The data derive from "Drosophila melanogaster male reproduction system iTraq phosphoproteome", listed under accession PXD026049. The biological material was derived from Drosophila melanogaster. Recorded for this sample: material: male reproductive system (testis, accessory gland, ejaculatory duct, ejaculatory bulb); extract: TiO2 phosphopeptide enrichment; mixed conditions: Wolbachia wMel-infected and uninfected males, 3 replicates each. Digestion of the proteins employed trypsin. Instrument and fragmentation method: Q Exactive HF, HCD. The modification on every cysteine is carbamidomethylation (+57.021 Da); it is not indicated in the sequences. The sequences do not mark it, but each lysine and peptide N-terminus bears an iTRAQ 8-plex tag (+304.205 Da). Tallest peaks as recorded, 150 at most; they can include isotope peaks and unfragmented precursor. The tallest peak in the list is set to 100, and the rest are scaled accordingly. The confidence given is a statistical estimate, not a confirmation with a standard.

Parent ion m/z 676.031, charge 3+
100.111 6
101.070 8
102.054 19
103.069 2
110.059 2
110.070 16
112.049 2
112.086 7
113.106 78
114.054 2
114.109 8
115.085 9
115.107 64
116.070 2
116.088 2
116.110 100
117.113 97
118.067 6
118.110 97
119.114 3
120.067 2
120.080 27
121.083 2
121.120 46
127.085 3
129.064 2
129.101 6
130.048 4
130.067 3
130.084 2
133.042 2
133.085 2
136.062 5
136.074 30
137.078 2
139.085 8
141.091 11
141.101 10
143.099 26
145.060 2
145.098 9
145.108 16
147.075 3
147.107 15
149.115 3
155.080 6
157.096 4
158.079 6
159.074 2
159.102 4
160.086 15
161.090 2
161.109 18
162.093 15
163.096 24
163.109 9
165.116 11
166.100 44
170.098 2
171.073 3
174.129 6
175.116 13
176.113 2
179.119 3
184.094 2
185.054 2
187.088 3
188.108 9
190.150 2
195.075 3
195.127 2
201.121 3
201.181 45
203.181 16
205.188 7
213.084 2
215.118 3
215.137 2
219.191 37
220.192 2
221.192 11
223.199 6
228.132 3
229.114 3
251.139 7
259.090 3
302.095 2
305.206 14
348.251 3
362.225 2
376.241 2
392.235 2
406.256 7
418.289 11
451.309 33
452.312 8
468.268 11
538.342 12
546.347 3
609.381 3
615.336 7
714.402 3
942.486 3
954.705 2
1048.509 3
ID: YFVNNPGTGYASK, probability 90%
PTMs: only the fixed ones; Calculated monoisotopic mass: 2025.0781 Da; Intensity explained: 49%; Backbone bonds with an ion: 7 of 12; Protein match: Accessory gland protein Acp76A (Acp76A, Q9VVW1); Residues: 193-205; Observed mass: 2025.071 Da; Order not shown by the fragments: P6-Y10
Peak annotations:
reporter ion	113.106
reporter ion	114.109
reporter ion	115.107
reporter ion	116.110
reporter ion	117.113
reporter ion	118.110
reporter ion	119.114
reporter ion	121.120
Imm-Y	136.074
Imm-Y+i	137.078
cleaved tag	305.206
y1	451.309
y1+i	452.312
b1	468.268
y2	538.342
y3	609.381
b2	615.336
b3	714.402
b5	942.486